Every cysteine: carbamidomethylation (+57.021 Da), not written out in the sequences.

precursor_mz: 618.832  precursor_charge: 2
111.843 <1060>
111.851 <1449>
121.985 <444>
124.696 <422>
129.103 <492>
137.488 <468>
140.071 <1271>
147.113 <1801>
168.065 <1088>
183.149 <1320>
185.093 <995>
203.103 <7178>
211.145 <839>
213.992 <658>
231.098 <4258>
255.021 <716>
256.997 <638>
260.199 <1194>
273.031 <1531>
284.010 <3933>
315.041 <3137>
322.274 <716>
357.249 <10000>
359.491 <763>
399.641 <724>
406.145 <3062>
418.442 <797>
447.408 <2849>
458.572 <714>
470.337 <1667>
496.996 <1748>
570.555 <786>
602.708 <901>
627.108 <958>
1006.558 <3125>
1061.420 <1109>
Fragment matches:
  129.103 y1-18
  147.113 y1
  183.149 internal-LP-28
  203.103 a2
  211.145 internal-LP
  231.098 b2
  260.199 y2
  357.249 y3
  470.337 y4
  1006.558 y8
Rank 1: TEEFM(ox)LLPLK
Confidence: secure, 99%
Mods: oxidation on M5
Monoisotopic mass: 1235.6472 Da
Explained intensity: 49%
Taxon: Homo sapiens
Observed mass: 1235.649 Da
Order taken from the database: T1-E2, E3-L6

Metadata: Species of origin: Homo sapiens. enzyme=trypsin. Fragmentation used: HCD.